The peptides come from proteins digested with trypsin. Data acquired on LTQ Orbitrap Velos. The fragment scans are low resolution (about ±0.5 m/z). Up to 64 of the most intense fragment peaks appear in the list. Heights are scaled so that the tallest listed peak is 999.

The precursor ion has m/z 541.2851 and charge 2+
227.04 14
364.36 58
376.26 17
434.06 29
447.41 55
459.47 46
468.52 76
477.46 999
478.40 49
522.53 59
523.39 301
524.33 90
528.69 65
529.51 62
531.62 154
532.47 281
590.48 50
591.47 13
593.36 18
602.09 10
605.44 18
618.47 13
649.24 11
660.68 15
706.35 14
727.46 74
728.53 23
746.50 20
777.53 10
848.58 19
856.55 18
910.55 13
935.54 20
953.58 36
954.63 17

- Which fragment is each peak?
  477.46 → y5
590.48 → y6
727.46 → y7
364.36 → y7^2
953.58 → y9
605.44 → b6
777.53 → b8
532.47 → precursor-H2O^2
478.40 → y5 13C
591.47 → y6 13C
728.53 → y7 13C
954.63 → y9 13C

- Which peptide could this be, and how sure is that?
  GAPEHLTAASK
Match probability: 99%

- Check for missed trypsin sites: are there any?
  Zero missed sites.